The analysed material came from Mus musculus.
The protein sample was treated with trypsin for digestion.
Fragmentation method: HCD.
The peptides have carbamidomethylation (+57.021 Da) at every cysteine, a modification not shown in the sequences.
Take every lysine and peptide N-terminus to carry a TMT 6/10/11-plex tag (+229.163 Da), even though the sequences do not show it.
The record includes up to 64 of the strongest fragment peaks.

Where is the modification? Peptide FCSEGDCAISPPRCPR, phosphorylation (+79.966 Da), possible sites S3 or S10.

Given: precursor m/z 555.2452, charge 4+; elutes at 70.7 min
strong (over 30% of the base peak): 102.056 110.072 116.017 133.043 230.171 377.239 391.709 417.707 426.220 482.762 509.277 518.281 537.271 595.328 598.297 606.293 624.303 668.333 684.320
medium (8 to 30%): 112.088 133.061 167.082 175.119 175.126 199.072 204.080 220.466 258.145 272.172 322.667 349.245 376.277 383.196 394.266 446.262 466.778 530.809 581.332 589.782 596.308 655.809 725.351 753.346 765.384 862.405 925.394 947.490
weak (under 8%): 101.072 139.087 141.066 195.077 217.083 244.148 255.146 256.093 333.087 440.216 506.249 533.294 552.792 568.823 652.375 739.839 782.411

The ion evidence from b3 at 624.303, b4 at 753.346 and b6 at 925.394 matches a modified S10 and not a modification on S3. The site of modification is S10; the peptide is FCSEGDCAIS(+79.97)PPRCPR.

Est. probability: 0.99
Fragment ions:
y1: 175.119
y2: 272.172
y6: 782.411
y6²⁺: 391.709
b1: 377.239
b2: 537.271
b3: 624.303
b4: 753.346
b6: 925.394
y2-NH3: 255.146
y5-NH3: 668.333
y6-NH3: 765.384
y6-NH3²⁺: 383.196
y7-H3PO4²⁺: 426.220
y8-H3PO4²⁺: 482.762
y9-H3PO4²⁺: 518.281
y10-H3PO4²⁺: 598.297
y11-H3PO4²⁺: 655.809
y12-H3PO4²⁺: 684.320
b3-H2O: 606.293
a1: 349.245
a2: 509.277
a3: 596.308
a4: 725.351
internal SE-H2O: 199.072
internal SE: 217.083
internal GDC: 333.087
imm. E: 102.056
imm. R-NH3: 112.088
imm. C(cam): 133.043
tag ion: 230.171